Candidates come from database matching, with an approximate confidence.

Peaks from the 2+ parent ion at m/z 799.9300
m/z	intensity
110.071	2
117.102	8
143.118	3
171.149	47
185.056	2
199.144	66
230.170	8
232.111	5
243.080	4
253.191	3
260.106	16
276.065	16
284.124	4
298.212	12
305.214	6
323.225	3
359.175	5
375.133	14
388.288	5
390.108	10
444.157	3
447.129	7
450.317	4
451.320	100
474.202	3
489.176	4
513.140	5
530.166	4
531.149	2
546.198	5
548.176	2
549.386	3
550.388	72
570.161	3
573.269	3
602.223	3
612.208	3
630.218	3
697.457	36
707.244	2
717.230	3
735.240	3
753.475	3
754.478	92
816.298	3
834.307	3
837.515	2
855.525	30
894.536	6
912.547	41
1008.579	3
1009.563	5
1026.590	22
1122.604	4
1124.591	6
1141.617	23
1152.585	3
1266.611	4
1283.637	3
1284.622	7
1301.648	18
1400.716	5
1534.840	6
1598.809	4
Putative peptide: VVVC(cam)DNGTGFVK(tmtpro) (99%)
Formula: C64[13C]7H116N16[15N]2O21S
Source protein: Actin-related protein 2 (Actr2, Q5M7U6)
Neutral mass: 1597.845 Da
Ions assigned:
* 451.320 = y_1 +K(tmtpro)
* 550.388 = y_2 +V
* 697.457 = y_3 +F
* 754.478 = y_4 +G
* 855.525 = y_5 +T
* 912.547 = y_6 +G
* 1026.590 = y_7 +N
* 1141.617 = y_8 +D
* 1301.648 = y_9 +C(cam)
* 1400.716 = y_10 +V
* 199.144 = b_2 +VV
* 298.212 = b_3 +V
* 573.269 = b_5 +C(cam)D
* 837.515 = y_5-18
* 894.536 = y_6-18
* 1008.579 = y_7-18
* 1009.563 = y_7-17
* 1124.591 = y_8-17
* 1283.637 = y_9-18
* 1284.622 = y_9-17
* 171.149 = a_2
* 232.111 = internal-VC(cam)-28
* 260.106 = internal-VC(cam)
* 276.065 = internal-C(cam)D
* 359.175 = internal-VVC(cam)
* 375.133 = internal-VC(cam)D
* 390.108 = internal-C(cam)DN
* 447.129 = internal-C(cam)DNG
* 474.202 = internal-VVC(cam)D
* 489.176 = internal-VC(cam)DN
* 305.214 = tag ion

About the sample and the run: The sample material stems from Rattus norvegicus. Conditions of this sample: material: hippocampus; time: young adult (8 weeks old at start); tmt mix: ethanol gavage and water gavage rats; fraction: 22. Digestion protease: trypsin. Instrument | Q Exactive HF.